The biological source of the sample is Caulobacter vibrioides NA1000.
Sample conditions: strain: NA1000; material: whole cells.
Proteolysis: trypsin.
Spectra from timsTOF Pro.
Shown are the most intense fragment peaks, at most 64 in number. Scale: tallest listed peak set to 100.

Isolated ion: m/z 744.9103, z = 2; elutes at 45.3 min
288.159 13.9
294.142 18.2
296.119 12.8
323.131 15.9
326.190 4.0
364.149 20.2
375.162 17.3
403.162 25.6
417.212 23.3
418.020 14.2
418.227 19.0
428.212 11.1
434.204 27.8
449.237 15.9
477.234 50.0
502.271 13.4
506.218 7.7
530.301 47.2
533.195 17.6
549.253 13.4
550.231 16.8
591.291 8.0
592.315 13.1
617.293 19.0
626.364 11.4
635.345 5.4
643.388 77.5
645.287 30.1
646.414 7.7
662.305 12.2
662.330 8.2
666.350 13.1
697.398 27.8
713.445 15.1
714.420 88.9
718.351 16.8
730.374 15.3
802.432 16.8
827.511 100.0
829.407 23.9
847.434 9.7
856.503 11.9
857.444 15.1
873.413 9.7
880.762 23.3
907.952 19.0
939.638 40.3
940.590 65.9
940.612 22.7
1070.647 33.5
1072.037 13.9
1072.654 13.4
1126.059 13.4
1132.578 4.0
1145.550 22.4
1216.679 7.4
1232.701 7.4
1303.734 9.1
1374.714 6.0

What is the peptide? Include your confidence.
ANAYELLALINQR
ID confidence: very strong

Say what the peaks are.
internal-AYE 364.149
b4-NH3 403.162
internal-AYEL 477.234
y4 530.301
y5-NH3 626.364
y5 643.388
b6-NH3 645.287
b6 662.305
y6-NH3 697.398
y6 714.420
y7 827.511
b8-NH3 829.407
y8 940.590
y10 1232.701
y11 1303.734

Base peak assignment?
m/z 827.511, ion y7, the last 7 residues (LALINQR), charge 1+.